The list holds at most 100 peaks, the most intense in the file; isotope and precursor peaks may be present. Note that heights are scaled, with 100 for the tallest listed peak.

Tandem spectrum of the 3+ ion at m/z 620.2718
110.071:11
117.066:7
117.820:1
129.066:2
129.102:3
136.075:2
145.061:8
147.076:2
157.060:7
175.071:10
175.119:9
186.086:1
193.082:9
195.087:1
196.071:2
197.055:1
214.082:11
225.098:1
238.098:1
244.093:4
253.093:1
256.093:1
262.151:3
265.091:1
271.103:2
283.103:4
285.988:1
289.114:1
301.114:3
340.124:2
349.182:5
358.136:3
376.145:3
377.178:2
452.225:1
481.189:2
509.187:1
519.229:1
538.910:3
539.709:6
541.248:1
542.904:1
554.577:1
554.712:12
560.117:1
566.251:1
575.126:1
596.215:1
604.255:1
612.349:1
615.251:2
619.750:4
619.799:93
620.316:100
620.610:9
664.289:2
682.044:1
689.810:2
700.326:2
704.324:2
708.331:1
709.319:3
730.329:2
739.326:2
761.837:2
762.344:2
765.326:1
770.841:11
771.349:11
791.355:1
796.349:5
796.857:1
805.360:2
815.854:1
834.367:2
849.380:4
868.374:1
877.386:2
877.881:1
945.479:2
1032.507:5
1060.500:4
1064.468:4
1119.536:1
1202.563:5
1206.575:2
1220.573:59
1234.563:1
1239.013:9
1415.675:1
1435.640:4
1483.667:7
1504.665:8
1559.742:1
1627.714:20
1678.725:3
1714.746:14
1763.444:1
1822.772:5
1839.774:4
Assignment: unidentified

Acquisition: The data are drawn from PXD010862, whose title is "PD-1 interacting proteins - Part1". The biological material was derived from Mus musculus. The study identifies proteins interacting with the coinhibitory receptor PD-1 in primary mouse CD4+ effector T cells by affinity purification of endogenously Twin-Strep-tagged PD-1 followed by mass spectrometry. Cells from PD-1-OST knock-in mice and from wild-type control mice were left unstimulated or treated with pervanadate for 2, 5 or 15 min, in three independent biological replicates. Conditions of this sample: material: CD4+ effector T cells; extract: Strep-Tactin affinity purification of PD-1 complexes. Proteins were digested with trypsin. Note that the instrument was Orbitrap Fusion Lumos. Processing: isotope clusters collapsed and converted to charge 1; other peaks left as measured.